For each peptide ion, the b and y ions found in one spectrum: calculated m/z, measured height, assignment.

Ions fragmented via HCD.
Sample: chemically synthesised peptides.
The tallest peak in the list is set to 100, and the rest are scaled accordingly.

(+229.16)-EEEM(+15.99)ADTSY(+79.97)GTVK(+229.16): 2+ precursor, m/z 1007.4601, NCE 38
359.213	43	b1
376.276	100	y1
475.344	29	y2
488.255	44	b2
576.392	10	y3
617.298	49	b3
633.413	26	y4
764.333	8	b4
835.370	6	b5
876.443	9	y5
950.397	16	b6
963.475	17	y6
1051.445	3	b7
1064.523	32	y7
1179.550	11	y8
1250.587	9	y9

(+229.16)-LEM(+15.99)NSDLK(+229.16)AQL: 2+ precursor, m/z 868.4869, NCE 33
260.160	4	y2
343.254	82	b1
472.297	81	b2
619.332	8	b3
688.456	38	y4
703.392	56	b8²⁺
733.375	7	b4
738.910	39	b9²⁺
801.540	100	y5
802.940	55	b10²⁺
820.407	4	b5
916.567	13	y6
935.434	39	b6
1003.599	18	y7
1048.518	6	b7
1117.641	21	y8
1264.677	5	y9
1393.719	7	y10

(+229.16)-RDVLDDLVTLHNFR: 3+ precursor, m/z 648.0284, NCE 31
175.119	11	y1
251.153	12	b2²⁺
287.148	9	y4²⁺
322.187	3	y2
343.690	5	y5²⁺
357.229	7	b4²⁺
394.214	12	y6²⁺
414.742	53	b5²⁺
436.230	9	y3
443.748	7	y7²⁺
472.256	100	b6²⁺
500.290	6	y8²⁺
528.798	40	b7²⁺
557.804	4	y9²⁺
573.289	33	y4
578.332	44	b8²⁺
628.856	18	b9²⁺
685.398	9	b10²⁺
686.373	20	y5
753.927	3	b11²⁺
787.421	61	y6
810.949	4	b12²⁺
828.478	6	b5
884.483	8	b13²⁺
886.489	19	y7
943.505	11	b6
999.573	23	y8
1056.589	14	b7
1114.600	21	y9
1155.657	7	b8
1229.627	4	y10
1256.705	3	b9
1369.789	3	b10
1441.780	3	y12

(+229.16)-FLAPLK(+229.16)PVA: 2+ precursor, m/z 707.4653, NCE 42
189.123	2	y2
286.176	9	y3
377.239	100	b1
490.323	83	b2
561.360	80	b3
564.881	31	b6²⁺
613.407	2	b7²⁺
643.434	19	y4
658.413	6	b4
662.941	3	b8²⁺
756.518	2	y5
771.497	10	b5
853.571	23	y6
924.608	6	y7
1037.692	2	y8

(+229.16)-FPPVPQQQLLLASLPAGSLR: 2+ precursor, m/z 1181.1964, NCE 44
175.119	31	y1
288.203	7	y2
377.239	100	b1
432.257	7	y4
474.291	32	b2
503.294	2	y5
571.344	2	b3
600.346	40	y6
670.413	32	b4
713.430	12	y7
800.462	18	y8
871.500	28	y9
895.524	4	b6
984.584	28	y10
1023.582	2	b7
1097.668	22	y11
1151.641	2	b8
1210.752	17	y12
1264.725	2	b9
1338.810	14	y13
1466.869	9	y14
1594.927	3	y15
1691.980	35	y16
1791.049	2	y17
1888.101	5	y18
1985.154	7	y19

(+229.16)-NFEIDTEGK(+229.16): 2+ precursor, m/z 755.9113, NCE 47
344.213	100	b1
376.276	18	y1
433.297	28	y2
446.253	2	y6²⁺
491.282	28	b2
562.340	6	y3
620.324	36	b3
663.387	9	y4
733.408	4	b4
778.414	4	y5
848.435	11	b5
891.498	1	y6
949.483	1	b6

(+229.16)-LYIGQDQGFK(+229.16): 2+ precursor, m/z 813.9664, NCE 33
343.254	100	b1
376.276	42	y1
506.318	100	b2
523.344	17	y2
580.366	33	y3
619.402	50	b3
676.423	17	b4
708.424	67	y4
804.482	17	b5
823.451	25	y5
919.509	50	b6
951.510	8	y6
1008.531	50	y7
1047.567	8	b7
1121.615	17	y8
1284.679	25	y9

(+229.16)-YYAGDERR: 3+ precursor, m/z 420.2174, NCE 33
166.114	14	y2²⁺
175.119	17	y1
230.635	100	y3²⁺
288.148	2	y4²⁺
331.220	2	y2
352.178	3	y6²⁺
393.234	14	b1
433.709	4	y7²⁺
460.263	2	y3
542.767	4	b7²⁺
556.297	17	b2
627.334	2	b3
684.355	5	b4
703.348	2	y6
799.382	32	b5